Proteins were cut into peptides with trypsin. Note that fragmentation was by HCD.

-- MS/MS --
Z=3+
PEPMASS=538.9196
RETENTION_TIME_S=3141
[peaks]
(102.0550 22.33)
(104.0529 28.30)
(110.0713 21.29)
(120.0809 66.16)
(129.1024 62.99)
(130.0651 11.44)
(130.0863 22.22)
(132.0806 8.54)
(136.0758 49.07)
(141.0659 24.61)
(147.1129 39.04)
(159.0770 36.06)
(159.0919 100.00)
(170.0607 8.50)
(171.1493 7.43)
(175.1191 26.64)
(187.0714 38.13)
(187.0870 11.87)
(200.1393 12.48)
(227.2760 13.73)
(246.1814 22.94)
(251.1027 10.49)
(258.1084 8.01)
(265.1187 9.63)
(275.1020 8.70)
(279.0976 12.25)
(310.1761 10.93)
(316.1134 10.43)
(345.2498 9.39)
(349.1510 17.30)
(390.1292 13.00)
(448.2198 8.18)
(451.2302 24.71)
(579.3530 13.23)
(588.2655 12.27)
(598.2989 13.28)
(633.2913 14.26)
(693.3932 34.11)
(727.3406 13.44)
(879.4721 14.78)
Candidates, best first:
- GEEYDAAWNSFVVK (99%)
PTMs: none
Molecular formula: C74H103N17O24
Calculated monoisotopic mass: 1613.7362 Da
Matched intensity: 67%
Neutral mass: 1613.737 Da
Order not shown by the fragments: G1-E2, Y4-A7, S10-F11
Matched peaks: imm. E at 102.0550; imm. F at 120.0809; y1-H2O at 129.1024; y1-NH3 at 130.0863; imm. Y at 136.0758; y1 at 147.1129; a2 at 159.0770; imm. W at 159.0919; b2 at 187.0714; y2 at 246.1814; int YD-CO at 251.1027; int DAA at 258.1084; int YD at 279.0976; b3 at 316.1134; y3 at 345.2498; int NSF at 349.1510; int NSFV at 448.2198; y5 at 579.3530; y6 at 693.3932; y7 at 879.4721